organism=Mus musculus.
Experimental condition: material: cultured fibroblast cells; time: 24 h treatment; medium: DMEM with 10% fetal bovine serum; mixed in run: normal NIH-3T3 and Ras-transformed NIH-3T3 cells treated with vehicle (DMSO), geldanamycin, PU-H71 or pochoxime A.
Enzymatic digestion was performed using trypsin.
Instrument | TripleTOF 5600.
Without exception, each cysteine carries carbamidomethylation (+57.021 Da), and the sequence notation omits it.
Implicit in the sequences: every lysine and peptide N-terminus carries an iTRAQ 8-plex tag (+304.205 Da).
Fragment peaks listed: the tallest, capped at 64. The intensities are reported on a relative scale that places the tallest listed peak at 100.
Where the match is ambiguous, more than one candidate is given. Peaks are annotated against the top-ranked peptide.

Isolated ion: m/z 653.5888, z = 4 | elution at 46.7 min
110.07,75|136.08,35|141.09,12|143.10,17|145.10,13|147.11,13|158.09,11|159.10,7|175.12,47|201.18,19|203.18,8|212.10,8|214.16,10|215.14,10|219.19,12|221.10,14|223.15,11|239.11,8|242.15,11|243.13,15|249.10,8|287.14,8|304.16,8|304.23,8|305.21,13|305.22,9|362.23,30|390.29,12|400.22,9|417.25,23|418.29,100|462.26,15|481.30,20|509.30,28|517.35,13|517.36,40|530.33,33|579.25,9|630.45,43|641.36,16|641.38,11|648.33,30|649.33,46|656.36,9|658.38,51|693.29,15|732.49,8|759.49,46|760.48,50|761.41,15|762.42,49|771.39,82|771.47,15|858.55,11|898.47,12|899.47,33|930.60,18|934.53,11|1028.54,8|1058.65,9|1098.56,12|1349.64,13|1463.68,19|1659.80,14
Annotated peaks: 175.12: y1 +R | 304.16: y2 +E | 417.25: y3 +L | 530.33: y4 +L | 658.38: y5 +Q | 771.47: y6 +L | 934.53: y7 +Y | 362.23: b1 +G | 509.30: b2 +F | 656.36: b3 +F | 771.39: b4 +D | 1349.64: b9 | 1463.68: b10 +N | 158.09: y1-NH3 | 287.14: y2-NH3 | 400.22: y3-NH3 | 641.36: y5-NH3 | 1659.80: b12-H2O | 481.30: a2 | 649.33: parent-NH3++++ | 212.10: int PN | 215.14: int LT | 221.10: int TH-H2O | 239.11: int TH | 242.15: int LQ | 243.13: int LE | 693.29: int PNTHEN | 110.07: H immonium | 136.08: Y immonium
Possible peptides:
1) GFFDPNTHENLTYLQLLER: 99%
Mods: only the fixed ones; Formula: C112[13C]7H179N30[15N]O35; Calculated monoisotopic mass: 2610.3385 Da; Precursor error: -4.7 ppm; Intensity explained: 49%; Bonds covered: 13 of 18; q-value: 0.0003; Stretches of unproven order: P5-E9, L11-T12